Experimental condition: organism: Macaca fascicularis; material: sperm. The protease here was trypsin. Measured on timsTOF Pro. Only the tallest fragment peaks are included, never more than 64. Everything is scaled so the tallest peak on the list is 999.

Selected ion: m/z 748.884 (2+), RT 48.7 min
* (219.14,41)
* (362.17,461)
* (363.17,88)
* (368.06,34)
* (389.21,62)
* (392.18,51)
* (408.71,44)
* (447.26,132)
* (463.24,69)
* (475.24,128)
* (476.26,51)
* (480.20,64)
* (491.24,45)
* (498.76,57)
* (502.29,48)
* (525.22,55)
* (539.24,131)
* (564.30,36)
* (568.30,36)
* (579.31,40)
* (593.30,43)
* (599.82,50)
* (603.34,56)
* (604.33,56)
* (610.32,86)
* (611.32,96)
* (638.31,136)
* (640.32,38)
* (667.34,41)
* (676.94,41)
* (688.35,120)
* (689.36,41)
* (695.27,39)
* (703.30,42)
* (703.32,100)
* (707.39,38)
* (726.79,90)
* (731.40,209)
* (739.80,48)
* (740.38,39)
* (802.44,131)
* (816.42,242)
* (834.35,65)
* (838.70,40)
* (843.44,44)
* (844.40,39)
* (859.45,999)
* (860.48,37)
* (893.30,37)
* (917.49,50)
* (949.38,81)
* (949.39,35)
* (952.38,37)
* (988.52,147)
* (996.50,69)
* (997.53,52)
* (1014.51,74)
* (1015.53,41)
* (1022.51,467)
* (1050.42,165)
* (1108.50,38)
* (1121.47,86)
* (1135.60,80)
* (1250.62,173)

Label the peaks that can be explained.
219.14 (a2) | 362.17 (b3) | 389.21 (y3) | 392.18 (internal DLY) | 502.29 (y4) | 568.30 (y10^2+) | 603.34 (y5) | 610.32 (a5) | 638.31 (b5) | 731.40 (y6) | 802.44 (y7) | 859.45 (y8) | 1022.51 (y9) | 1135.60 (y10) | 1250.62 (y11)

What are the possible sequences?
1. FVDLYGAQTIVDR, firm, 99%

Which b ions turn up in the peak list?
b3 and b5.

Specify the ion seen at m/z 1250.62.
m/z 1250.62 corresponds to y11, i.e. the last 11 residues (DLYGAQTIVDR), charge 1+.

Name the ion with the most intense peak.
Peak m/z 859.45 -> y8: the last 8 residues (GAQTIVDR), charge 1+.